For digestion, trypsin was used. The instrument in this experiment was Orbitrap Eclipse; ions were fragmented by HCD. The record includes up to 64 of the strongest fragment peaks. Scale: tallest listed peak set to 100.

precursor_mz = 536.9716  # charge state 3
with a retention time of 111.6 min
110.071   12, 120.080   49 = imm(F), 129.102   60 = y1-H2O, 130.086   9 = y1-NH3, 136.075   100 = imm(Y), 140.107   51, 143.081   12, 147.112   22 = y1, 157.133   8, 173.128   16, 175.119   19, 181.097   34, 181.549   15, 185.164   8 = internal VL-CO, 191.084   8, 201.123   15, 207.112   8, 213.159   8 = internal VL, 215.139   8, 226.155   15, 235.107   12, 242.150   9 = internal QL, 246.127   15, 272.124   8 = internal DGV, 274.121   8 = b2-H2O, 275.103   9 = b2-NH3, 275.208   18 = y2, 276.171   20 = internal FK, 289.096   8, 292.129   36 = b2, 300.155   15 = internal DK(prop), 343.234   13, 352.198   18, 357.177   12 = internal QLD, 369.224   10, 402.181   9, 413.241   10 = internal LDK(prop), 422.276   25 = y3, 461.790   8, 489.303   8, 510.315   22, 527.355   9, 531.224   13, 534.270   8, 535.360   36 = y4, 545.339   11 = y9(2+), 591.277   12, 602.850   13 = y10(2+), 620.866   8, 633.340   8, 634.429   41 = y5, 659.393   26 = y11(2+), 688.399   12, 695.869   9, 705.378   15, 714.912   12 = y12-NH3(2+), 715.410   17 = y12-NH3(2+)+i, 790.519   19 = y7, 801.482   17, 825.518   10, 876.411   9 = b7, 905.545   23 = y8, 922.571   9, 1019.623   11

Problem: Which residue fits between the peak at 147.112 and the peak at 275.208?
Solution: The separation is 128.096, consistent with lysine (K) at residue mass 128.095.

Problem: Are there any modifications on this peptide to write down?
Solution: The answer is yes: propionylation on K5.

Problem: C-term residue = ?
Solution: It is lysine (K).

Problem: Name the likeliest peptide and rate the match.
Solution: YQLDK(prop)DGVVLFKK - 90%